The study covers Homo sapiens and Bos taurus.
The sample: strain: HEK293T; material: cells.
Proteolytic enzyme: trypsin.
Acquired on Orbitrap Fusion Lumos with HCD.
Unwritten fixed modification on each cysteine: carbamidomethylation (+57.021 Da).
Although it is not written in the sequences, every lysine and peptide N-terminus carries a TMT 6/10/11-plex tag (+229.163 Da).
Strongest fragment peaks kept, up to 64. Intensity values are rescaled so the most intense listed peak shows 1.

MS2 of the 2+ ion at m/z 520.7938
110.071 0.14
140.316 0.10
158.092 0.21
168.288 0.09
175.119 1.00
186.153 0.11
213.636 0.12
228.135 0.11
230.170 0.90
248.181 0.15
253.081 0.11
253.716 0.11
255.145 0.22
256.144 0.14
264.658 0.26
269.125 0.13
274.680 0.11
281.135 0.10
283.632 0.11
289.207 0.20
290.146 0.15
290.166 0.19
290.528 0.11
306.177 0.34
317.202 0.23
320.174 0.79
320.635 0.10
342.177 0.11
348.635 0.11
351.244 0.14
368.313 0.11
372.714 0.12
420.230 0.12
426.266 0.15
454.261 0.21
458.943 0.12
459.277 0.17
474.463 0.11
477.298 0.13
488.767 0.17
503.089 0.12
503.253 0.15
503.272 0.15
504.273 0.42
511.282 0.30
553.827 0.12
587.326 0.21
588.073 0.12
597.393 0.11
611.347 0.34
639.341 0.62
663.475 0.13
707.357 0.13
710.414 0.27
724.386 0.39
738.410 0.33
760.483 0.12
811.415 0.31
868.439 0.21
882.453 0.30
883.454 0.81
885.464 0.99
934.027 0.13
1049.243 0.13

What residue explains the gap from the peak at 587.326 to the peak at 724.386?
For a gap of 137.060, the match is histidine (H), with residue mass 137.059.

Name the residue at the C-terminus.
Residue: arginine (R).

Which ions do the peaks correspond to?
175.119 y1 +R; 587.326 y5; 724.386 y6 +H; 317.202 b1 +S; 454.261 b2 +H; 511.282 b3 +G; 639.341 b4 +Q; 320.174 b4^2; 738.410 b5 +V; 158.092 y1-NH3; 707.357 y6-NH3; 289.207 a1; 426.266 a2; 611.347 a4; 710.414 a5; 110.071 imm(H); 230.170 intact tag

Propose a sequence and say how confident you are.
SHGQVQR
Probability: 99%

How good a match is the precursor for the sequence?
A theoretical m/z of 520.7936 puts the error at +0.4 ppm.

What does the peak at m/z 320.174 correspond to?
The identity of the m/z 320.174 peak is b4^2: the first 4 residues (SHGQ), charge 2+.